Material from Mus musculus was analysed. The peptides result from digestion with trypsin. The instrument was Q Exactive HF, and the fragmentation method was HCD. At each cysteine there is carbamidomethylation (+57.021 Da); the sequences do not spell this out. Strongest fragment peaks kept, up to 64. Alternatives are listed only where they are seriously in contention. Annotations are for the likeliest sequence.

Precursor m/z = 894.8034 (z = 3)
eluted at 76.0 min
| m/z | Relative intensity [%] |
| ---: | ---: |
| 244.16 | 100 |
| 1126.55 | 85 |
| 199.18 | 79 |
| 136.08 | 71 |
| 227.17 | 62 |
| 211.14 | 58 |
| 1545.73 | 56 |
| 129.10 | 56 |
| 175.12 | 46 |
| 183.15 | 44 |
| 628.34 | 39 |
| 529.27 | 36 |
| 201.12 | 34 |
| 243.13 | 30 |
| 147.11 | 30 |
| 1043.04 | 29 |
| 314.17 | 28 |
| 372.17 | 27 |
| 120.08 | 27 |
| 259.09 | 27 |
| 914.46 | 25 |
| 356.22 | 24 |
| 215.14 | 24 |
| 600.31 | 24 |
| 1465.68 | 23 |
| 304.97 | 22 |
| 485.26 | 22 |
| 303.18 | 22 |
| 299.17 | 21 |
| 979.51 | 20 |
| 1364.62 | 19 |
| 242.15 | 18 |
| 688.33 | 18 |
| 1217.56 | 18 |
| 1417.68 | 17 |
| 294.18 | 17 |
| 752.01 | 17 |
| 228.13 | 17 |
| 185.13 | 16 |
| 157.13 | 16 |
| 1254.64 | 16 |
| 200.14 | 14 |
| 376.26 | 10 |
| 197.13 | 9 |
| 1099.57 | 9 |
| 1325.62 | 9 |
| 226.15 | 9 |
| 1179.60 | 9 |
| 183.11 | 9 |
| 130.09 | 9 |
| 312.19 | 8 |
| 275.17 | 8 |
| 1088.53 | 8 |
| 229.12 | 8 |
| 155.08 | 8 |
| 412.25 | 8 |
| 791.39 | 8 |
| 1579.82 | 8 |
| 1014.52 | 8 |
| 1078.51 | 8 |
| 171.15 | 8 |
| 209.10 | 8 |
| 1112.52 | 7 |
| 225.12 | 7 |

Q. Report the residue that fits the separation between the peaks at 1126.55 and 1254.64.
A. Observed difference: 128.09. Matching residue: lysine (K). Residue mass: 128.09.

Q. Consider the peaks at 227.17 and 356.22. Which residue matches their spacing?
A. Delta = 129.05; match: glutamate (E) (residue mass 129.04).

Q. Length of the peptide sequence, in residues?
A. 24 residues in total.

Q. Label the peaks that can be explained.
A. 136.08: immonium Y, 175.12: y1+, 199.18: a2+, 227.17: b2+, 242.15: int(LGA), 299.17: int(NIA), 303.18: y2+, 356.22: b3+, 412.25: int(GLIQ), 485.26: b4+, 529.27: y4+, 600.31: y5+, 914.46: y8+, 1014.52: y18++, 1043.04: y19++, 1099.57: y20++, 1126.55: y10+, 1254.64: y11+

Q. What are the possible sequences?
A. {"LLEELGAGLIQQYKPDSNIAPEQR": "confident, 99%"}

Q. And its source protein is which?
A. HEAT repeat-containing protein 6 (Heatr6, Q6P1G0), residues 738 to 761.

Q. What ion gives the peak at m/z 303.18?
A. m/z 303.18 corresponds to y2+, i.e. the last 2 residues (QR), charge 1+.

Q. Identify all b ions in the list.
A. b2, b3 and b4.